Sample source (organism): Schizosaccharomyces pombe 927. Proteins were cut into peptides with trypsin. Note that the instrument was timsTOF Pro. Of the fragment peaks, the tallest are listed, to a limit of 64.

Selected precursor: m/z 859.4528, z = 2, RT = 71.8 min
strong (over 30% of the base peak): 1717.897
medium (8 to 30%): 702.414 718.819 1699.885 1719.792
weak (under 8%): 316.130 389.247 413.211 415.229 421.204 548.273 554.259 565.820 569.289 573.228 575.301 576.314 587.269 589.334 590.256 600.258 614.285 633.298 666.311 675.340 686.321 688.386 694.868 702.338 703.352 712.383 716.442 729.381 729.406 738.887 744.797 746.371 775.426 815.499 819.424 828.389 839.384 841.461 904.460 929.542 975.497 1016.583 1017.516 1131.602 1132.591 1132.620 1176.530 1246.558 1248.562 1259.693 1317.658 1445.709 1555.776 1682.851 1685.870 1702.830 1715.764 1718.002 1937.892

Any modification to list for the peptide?
Negative.

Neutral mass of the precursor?
A neutral mass of 1716.891 Da follows from (m/z − 1.00728) × 2.

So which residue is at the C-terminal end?
Arginine, i.e. R.

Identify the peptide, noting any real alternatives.
ELSEKDSNILDSVIR, probability 99%

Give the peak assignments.
589.334: y5, 702.414: y6, 815.499: y7, 929.542: y8, 1016.583: y9, 1131.602: y10, 1259.693: y11, 694.868: y12 2+, 702.338: b6, 666.311: b12 2+, 729.381: y13-H2O 2+, 569.289: b5-H2O, 614.285: b11-NH3 2+, 1717.897: precursor

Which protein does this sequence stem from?
5-demethoxyubiquinone hydroxylase, mitochondrial (coq7, O74826), residues 34 to 48.

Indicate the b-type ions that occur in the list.
b6 and b12.

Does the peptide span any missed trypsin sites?
1 skipped, after K5.